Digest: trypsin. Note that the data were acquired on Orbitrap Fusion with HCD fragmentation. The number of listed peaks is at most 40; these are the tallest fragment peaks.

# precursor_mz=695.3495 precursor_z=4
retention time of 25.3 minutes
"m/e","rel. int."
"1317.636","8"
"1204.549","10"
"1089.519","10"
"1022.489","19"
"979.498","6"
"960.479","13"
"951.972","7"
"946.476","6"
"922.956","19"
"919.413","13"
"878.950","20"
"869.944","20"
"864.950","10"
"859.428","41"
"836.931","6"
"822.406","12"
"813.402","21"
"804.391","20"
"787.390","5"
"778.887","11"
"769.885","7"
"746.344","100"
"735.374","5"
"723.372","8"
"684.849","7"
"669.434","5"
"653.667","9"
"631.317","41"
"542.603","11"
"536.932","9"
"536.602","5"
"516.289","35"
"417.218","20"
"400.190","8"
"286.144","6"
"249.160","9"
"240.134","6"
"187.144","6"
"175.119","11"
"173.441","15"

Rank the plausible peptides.
KAEKLVEDGGFGHTSSLYIDDVNQR, high

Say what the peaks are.
175.119 -> y1; 417.218 -> y3; 516.289 -> y4; 631.317 -> y5; 746.344 -> y6; 859.428 -> y7; 1022.489 -> y8; 669.434 -> b6; 684.849 -> b13 2+; 735.374 -> b14 2+; 778.887 -> b15 2+; 822.406 -> b16 2+; 878.950 -> b17 2+; 960.479 -> b18 2+; 400.190 -> y3-NH3; 769.885 -> b15-H2O 2+; 813.402 -> b16-H2O 2+; 869.944 -> b17-H2O 2+; 951.972 -> b18-NH3 2+

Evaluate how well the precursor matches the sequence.
The error is +2.5 ppm relative to the theoretical m/z of 695.3478.

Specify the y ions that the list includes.
y1, y3, y4, y5, y6, y7 and y8.